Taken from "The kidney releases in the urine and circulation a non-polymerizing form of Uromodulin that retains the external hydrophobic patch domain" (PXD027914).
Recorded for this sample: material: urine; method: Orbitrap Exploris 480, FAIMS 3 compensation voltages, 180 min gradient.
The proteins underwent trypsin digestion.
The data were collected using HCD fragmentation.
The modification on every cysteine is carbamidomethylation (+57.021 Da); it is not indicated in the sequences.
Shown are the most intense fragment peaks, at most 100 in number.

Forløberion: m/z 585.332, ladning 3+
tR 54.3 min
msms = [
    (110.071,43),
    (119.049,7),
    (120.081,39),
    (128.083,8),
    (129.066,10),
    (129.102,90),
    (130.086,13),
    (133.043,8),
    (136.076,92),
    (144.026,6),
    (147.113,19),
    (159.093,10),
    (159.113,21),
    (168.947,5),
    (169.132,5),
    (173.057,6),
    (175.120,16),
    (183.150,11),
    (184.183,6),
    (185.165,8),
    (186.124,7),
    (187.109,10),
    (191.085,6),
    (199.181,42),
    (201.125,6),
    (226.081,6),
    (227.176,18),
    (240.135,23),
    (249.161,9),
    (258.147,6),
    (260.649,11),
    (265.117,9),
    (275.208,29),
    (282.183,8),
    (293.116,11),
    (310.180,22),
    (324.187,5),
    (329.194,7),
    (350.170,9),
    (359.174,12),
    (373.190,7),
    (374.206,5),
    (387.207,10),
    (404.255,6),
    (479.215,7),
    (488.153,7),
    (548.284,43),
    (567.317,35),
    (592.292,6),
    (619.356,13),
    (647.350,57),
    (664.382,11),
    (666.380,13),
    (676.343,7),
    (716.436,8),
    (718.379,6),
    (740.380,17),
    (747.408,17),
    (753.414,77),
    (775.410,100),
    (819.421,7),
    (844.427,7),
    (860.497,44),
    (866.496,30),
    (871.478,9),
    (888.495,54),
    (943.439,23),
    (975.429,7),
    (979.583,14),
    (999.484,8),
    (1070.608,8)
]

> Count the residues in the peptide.
14 amino acid residues.

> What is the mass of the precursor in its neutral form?
Using (m/z − 1.00728) × 3, the mass is 1752.974 Da.

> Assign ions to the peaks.
b6 (775.410), imm Y (136.076), y1-H2O (129.102), y6 (753.414), b5 (647.350), b7 (888.495), a7 (860.497), b4 (548.284), int LI-CO (199.181), b2-NH3(2+) (120.081), y4 (567.317), y7 (866.496), y2 (275.208), int EK-H2O (240.135), int SV-CO (159.113), y1 (147.113), int LI (227.176), y8 (979.583), y5 (666.380), a5 (619.356), y1-NH3 (130.086), int EY (293.116), int SV (187.109), int SVY (350.170), int EY-CO (265.117), b9-H2O (1070.608), int SVYE (479.215), y3 (404.255), int IS (201.125), int EK (258.147)

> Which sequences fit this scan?
VREYVQLISVYEKK
Chance of being right: 99%
Runners-up: none

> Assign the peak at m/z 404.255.
m/z 404.255 is due to y3, that is, the last 3 residues (EKK), charge 1+.

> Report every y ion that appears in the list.
y1, y2, y3, y4, y5, y6, y7 and y8.

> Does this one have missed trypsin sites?
Missed cleavages: 2; C-terminal to R2 and K13.

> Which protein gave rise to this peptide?
Olfactomedin-4 (OLFM4, Q6UX06), residues 120 to 133.